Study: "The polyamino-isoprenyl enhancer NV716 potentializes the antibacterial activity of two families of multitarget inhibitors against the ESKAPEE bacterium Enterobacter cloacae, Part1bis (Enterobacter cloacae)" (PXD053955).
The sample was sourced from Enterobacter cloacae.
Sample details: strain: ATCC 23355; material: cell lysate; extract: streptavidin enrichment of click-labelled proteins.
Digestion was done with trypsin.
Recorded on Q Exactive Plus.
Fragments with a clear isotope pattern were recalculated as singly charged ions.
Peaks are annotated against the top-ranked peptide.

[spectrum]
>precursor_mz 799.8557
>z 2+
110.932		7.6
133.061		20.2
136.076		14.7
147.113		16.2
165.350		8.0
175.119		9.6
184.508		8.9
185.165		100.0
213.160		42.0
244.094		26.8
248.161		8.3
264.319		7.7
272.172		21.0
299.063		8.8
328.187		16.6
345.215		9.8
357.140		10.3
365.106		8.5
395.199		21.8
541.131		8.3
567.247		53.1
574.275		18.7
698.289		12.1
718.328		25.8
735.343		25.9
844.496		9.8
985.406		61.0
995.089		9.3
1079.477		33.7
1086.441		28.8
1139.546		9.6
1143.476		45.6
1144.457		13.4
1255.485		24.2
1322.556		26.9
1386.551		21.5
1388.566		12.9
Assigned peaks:
y1: 147.113
a2: 185.165
b2: 213.160
internal DQ: 244.094
y2: 248.161
b3: 328.187
y3: 395.199
y5: 567.247
y6: 698.289
y9: 985.406
y11-64: 1079.477
y10: 1086.441
y11: 1143.476
y13-64: 1322.556
y13: 1386.551
Rank 1: VIDQGTGETMGDM[+15.9949]TK
How sure: 0.99
Mods: oxidation on M13 | Molecular formula: C63H107N17O27S2 | Calculated mass: 1597.6964 Da | Bond coverage: 10 of 14 | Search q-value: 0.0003 | Order not fixed by the main ion series: V1-I2, G7-T9, G11-D12